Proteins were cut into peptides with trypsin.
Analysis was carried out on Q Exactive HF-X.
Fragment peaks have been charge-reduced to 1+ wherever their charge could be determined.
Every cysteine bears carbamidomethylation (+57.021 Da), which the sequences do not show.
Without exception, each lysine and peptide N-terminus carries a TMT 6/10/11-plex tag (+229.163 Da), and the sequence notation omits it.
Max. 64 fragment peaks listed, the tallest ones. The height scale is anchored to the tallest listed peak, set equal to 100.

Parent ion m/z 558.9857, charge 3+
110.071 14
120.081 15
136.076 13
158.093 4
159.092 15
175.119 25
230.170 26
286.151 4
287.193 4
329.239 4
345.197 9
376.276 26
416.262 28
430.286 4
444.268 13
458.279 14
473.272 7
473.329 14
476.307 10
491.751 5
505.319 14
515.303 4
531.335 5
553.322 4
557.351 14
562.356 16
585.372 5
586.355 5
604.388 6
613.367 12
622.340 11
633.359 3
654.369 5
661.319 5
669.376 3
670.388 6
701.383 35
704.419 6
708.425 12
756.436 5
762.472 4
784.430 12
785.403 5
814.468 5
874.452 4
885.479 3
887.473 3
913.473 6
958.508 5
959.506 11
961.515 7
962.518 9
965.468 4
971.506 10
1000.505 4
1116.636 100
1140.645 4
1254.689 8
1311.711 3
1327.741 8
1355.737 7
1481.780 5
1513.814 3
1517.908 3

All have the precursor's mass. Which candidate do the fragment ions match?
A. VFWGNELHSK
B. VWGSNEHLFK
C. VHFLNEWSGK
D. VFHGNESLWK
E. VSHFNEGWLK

D: VFHGNESLWK. Number of matched b and y ions: 3 for A, 2 for B, 3 for C, 10 for D and 4 for E.

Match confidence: high, 99%
Interpreted peaks: 230.170 tag ion; 376.276 y1; 562.356 y2; 159.092 immonium W; 120.081 immonium F; 110.071 immonium H; 613.367 b3; 784.430 b5; 476.307 b2; 913.473 b6; 670.388 b4; 756.436 a5; 585.372 a3; 491.751 b7-H2O²⁺; 762.472 y4; 1000.505 b7; 329.239 b1; 885.479 a6